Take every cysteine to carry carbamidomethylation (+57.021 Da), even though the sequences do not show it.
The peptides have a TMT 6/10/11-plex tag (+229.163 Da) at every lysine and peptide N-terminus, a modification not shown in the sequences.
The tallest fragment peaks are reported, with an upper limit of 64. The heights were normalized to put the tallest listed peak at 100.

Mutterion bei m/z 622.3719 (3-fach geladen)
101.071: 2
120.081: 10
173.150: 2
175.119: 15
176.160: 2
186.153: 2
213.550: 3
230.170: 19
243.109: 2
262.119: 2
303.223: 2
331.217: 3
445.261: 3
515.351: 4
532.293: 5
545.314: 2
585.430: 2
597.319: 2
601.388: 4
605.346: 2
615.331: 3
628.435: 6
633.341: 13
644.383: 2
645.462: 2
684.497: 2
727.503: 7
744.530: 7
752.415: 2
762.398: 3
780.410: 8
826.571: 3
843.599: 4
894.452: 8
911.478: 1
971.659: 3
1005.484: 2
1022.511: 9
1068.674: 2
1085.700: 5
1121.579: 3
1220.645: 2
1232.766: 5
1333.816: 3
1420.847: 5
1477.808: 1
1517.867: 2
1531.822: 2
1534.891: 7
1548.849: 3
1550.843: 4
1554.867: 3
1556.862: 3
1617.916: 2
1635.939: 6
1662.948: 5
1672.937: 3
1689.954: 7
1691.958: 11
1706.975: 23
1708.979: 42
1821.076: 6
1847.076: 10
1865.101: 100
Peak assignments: 175.119 (y1 +R), 645.462 (y3 +LK), 744.530 (y4 +V), 843.599 (y5 +V), 971.659 (y6 +Q), 1085.700 (y7 +N), 1232.766 (y8 +F), 1333.816 (y9 +T), 1420.847 (y10 +S), 1534.891 (y11 +N), 331.217 (b1 +T), 445.261 (b2 +N), 532.293 (b3 +S), 633.341 (b4 +T), 780.410 (b5 +F), 894.452 (b6 +N), 1022.511 (b7 +Q), 1121.579 (b8 +V), 1220.645 (b9 +V), 515.351 (y2-NH3), 628.435 (y3-NH3), 727.503 (y4-NH3), 826.571 (y5-NH3), 1068.674 (y7-NH3), 1517.867 (y11-NH3), 615.331 (b4-H2O), 762.398 (b5-H2O), 1005.484 (b7-NH3), 303.223 (a1), 605.346 (a4), 752.415 (a5), 1865.101 (p), 101.071 (imm(Q)), 120.081 (imm(F)), 230.170 (whole tag)
Candidate peptides:
#1 TNSTFNQVVLKR, near certain
Monoisotopic mass: 1864.0936 Da | Bond coverage: 10 of 11 | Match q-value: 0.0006 | Organism: Homo sapiens | Order taken from the database: L10-K11

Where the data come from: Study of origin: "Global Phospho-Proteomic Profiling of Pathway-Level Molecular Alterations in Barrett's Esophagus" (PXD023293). The sample analysed here came from Homo sapiens. For digestion, trypsin was used. Analysis was carried out on Q Exactive HF-X. Peaks come from MaxQuant's processed lists, in which most multiply charged fragments are given as 1+.